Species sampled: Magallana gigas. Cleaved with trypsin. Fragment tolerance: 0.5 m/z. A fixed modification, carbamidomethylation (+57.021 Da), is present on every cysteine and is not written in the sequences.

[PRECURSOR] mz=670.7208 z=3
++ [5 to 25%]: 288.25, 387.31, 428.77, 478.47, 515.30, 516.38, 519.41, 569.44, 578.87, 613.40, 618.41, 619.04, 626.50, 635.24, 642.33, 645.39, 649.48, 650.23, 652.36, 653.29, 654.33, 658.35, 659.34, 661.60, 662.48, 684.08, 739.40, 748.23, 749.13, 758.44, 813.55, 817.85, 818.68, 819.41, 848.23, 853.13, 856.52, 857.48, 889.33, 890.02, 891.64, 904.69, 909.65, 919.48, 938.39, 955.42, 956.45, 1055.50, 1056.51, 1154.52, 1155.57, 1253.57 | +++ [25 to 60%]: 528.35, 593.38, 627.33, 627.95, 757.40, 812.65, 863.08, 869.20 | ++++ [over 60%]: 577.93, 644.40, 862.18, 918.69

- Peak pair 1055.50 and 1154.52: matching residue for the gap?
  A gap of 99.02 fits valine (V), residue mass 99.07.

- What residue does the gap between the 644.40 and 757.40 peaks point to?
  The spacing of 113.00 matches leucine or isoleucine (L/I), whose residue mass is 113.08.

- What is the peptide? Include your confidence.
  ELEKLEDVVVVLEQVLR, 0.99

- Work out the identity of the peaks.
  862.18  b15 2+
918.69  b16 2+
644.40  y5
627.33  b11 2+
757.40  y6
812.65  b14 2+
856.52  y7
288.25  y2
515.30  y4
1055.50  b9
645.39  y5 M+1
758.44  y6 M+1
1154.52  b10
684.08  b12 2+
748.23  b13 2+
956.45  b8
478.47  y8 2+
955.42  y8
1056.51  b9 M+1
387.31  y3
613.40  b5
853.13  b15-H2O 2+
1155.57  b10 M+1
909.65  b16-H2O 2+
618.41  b11-H2O 2+
1253.57  b11
516.38  y4 M+1
428.77  y7 2+